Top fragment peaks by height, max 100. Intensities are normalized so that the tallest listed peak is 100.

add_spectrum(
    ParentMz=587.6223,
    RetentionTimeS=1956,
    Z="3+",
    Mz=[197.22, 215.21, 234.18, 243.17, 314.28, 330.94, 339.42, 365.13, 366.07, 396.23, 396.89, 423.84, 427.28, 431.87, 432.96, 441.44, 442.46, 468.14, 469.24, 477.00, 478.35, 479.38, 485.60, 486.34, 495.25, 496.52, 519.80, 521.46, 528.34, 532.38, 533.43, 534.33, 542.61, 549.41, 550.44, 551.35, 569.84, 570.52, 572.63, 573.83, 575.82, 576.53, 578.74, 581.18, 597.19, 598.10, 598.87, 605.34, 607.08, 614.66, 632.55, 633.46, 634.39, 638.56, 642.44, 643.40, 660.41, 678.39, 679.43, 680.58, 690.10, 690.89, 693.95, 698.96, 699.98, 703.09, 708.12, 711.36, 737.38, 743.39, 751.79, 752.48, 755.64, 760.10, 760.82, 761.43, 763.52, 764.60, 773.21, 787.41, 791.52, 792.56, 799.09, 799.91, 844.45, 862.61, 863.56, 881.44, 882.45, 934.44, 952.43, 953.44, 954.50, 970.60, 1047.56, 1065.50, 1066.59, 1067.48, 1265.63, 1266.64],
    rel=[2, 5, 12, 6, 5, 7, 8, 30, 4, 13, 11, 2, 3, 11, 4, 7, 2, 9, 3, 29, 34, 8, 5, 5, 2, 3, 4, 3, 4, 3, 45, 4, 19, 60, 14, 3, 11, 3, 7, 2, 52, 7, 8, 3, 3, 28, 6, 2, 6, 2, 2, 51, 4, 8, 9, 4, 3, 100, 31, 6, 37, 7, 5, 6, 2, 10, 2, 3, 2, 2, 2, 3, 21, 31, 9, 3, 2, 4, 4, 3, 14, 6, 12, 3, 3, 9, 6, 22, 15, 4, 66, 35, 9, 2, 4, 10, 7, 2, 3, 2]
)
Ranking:
- EINEHFEALEAIMSK, 0.99
Mods: none | Elemental formula: C77H121N19O26S | Cleavages seen: 11 of 14 | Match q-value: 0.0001 | Measured neutral mass: 1759.845 Da | Residues the ladder does not order: E1-I2, F6-E7, S14-K15
Matched peaks: 215.21 -> a2 | 234.18 -> y2 | 243.17 -> b2 | 365.13 -> y3 | 366.07 -> y3+i | 396.23 -> y7^2 | 431.87 -> y8^2 | 477.00 -> b8-H2O^2 | 478.35 -> y4 | 479.38 -> y4+i | 486.34 -> b4 | 533.43 -> b9-H2O^2 | 542.61 -> b9^2 | 549.41 -> y5 | 550.44 -> y5+i | 569.84 -> y10^2 | 598.10 -> b10-H2O^2 | 605.34 -> b5-H2O | 633.46 -> b11-H2O^2 | 638.56 -> y11^2 | 642.44 -> b11^2 | 660.41 -> y6-H2O | 678.39 -> y6 | 679.43 -> y6+i | 690.10 -> b12-H2O^2 | 698.96 -> b12^2 | 703.09 -> y12^2 | 755.64 -> b13-H2O^2 | 760.10 -> y13^2 | 764.60 -> b13^2 | 791.52 -> y7 | 792.56 -> y7+i | 799.09 -> b14-H2O^2 | 862.61 -> y8 | 863.56 -> y8+i | 881.44 -> b7-H2O | 882.45 -> b7-H2O+i | 952.43 -> b8-H2O | 953.44 -> b8-H2O+i | 970.60 -> b8 | 1065.50 -> b9-H2O | 1066.59 -> b9-H2O+i | 1265.63 -> b11-H2O

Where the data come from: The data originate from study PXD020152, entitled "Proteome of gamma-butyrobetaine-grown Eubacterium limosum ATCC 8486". The sample analysed here came from Eubacterium limosum. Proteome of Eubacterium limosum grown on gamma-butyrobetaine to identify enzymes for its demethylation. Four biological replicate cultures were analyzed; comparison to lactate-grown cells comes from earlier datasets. The sample: strain: ATCC 8486; genome: CP019962.1; material: cells; treatment: gamma-butyrobetaine as growth substrate; dose: 50 mM; medium: defined anaerobic low salt medium. Enzyme: trypsin. MS instrument: Orbitrap Fusion. Fragment m/z values are accurate only to about 0.5.